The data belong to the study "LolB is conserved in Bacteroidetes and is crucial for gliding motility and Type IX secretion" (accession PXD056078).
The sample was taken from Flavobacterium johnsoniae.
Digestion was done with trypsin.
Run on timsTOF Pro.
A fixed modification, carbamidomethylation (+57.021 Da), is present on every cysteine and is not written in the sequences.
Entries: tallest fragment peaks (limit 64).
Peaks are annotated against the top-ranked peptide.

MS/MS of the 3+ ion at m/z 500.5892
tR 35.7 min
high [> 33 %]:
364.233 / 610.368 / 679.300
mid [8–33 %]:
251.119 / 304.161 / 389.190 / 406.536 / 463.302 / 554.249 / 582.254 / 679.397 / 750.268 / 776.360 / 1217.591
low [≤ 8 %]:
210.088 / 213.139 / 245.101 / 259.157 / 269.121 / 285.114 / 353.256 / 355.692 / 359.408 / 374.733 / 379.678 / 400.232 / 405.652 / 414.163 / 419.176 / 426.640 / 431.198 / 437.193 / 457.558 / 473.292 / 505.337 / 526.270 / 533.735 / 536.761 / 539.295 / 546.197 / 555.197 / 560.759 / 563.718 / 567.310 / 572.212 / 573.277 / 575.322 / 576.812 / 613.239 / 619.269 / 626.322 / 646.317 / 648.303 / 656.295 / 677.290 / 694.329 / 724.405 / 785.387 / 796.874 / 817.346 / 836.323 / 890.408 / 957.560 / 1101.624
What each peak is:
304.161 y2 +ER
582.254 y4 +YD
679.300 y5 +P
776.360 y6 +P
890.408 y7 +N
364.233 b3 +LHI
463.302 b4 +V
610.368 b5 +F
724.405 b6 +N
379.678 y6-18^2+
437.193 y7-17^2+
Assignment: LHIVFNPPYDER (secure)
PTMs: none; Elemental formula: C70H102N18O19; Calculated mass: 1498.7569 Da; Precursor mass error: -7.4 ppm; Protein match: Putative N6-adenine-specific DNA methylase (SAMN05444388_105241, A0A1M7BIS7); Taxon: Flavobacterium johnsoniae; Neutral mass: 1498.746 Da; Order taken from the database: L1-I3, Y9-D10, E11-R12